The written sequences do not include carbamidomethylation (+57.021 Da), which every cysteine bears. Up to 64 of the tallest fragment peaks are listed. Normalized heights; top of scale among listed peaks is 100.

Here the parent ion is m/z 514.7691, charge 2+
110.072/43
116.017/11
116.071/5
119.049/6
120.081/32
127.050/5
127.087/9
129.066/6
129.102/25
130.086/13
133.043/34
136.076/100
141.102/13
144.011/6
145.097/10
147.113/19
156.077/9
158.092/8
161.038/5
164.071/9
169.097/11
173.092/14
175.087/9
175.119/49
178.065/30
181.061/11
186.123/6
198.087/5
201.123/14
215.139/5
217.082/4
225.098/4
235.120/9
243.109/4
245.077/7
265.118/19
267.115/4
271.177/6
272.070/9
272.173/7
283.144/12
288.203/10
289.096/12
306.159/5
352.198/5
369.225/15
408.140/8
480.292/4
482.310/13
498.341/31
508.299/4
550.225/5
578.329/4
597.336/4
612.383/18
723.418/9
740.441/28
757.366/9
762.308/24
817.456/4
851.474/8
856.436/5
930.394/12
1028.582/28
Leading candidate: CQQNPLLR
Est. probability: 0.99
Lower-ranked matches: none
Modified residues: only the fixed ones | Molecular formula: C42H73N15O13S | Calculated mass: 1027.5233 Da | Intensity explained: 25% | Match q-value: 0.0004 | Observed mass: 1027.524 Da
What each peak is:
a1	133.043
y1-NH3	158.092
y1	175.119
y2-NH3	271.177
b2-NH3	272.070
y2	288.203
b2	289.096
y4	498.341
y5	612.383
y6-NH3	723.418
y6	740.441
y7-NH3	851.474

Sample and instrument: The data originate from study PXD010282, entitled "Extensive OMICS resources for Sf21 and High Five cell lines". Species listed for the study: Spodoptera frugiperda and Trichoplusia ni. Digested with trypsin. Fragment m/z values are singly charged equivalents where a charge could be assigned, and as recorded otherwise.